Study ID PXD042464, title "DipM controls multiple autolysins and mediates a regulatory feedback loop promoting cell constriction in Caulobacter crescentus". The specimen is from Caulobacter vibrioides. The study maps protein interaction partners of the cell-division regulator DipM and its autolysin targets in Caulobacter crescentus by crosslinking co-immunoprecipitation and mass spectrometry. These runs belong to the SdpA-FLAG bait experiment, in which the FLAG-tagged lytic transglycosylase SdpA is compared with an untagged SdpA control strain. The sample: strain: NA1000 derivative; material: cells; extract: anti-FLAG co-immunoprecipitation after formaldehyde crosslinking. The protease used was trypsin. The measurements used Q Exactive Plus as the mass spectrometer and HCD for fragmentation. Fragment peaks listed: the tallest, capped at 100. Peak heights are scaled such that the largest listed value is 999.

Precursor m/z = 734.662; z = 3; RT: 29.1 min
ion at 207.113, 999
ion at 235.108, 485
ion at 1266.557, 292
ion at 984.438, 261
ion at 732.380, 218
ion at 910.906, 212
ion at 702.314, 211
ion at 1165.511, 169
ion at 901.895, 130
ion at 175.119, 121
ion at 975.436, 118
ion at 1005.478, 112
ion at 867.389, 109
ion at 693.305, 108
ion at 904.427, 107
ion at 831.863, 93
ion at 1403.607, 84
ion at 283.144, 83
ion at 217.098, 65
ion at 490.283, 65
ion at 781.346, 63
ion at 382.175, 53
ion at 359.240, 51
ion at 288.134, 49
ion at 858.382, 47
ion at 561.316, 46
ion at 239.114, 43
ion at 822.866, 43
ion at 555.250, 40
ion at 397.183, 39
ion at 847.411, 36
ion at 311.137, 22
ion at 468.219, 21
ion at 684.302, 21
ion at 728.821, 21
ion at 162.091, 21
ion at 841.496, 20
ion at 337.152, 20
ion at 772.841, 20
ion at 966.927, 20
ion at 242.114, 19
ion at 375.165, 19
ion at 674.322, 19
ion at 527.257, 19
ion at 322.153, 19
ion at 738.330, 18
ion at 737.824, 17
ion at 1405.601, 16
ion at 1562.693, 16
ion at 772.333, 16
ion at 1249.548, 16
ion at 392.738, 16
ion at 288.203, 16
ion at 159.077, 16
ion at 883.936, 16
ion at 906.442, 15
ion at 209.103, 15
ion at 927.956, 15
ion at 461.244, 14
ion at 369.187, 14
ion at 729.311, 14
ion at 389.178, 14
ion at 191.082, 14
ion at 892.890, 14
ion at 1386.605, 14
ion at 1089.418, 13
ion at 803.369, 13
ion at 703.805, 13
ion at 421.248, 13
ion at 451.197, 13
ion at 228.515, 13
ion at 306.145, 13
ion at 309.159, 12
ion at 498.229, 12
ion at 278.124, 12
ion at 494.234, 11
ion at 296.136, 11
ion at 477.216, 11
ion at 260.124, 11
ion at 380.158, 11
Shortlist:
1. AYFSATSAHTC[Carbamidomethyl]TGDGNAMALR | 99%
Modifications: carbamidomethylation on C11
Formula: C91H140N28O32S2
Calculated monoisotopic mass: 2200.9630 Da
Backbone bonds with an ion: 18 of 20
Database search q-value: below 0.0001
What each peak is:
159.08: SA internal
175.12: y1
207.11: a2
209.10: AH internal
217.10: b2-H2O
235.11: b2
239.11: HT internal
242.11: SAT-H2O internal
260.12: SAT internal
278.12: SAH-H2O internal
283.14: YF-CO internal
288.13: FSA-H2O internal
288.20: y2
296.14: SAH internal
306.15: FSA internal
311.14: YF internal
359.24: y3
382.18: b3
397.18: TSAH internal
451.20: b4-H2O
490.28: y4
494.23: y10-H2O 2+
561.32: y5
693.31: y13-H2O 2+
702.31: y13 2+
728.82: y14-H2O 2+
729.31: y14-NH3 2+
732.38: y7
737.82: y14 2+
738.33: y14 2+ M+1
772.33: y15-H2O 2+
772.84: y15-NH3 2+
781.35: y15 2+
822.87: y16-H2O 2+
831.86: y16 2+
847.41: y8
858.38: y17-H2O 2+
867.39: y17 2+
901.90: y18-H2O 2+
904.43: y9
910.91: y18 2+
975.44: y19-H2O 2+
984.44: y19 2+
1005.48: y10
1165.51: y11
1266.56: y12
1403.61: y13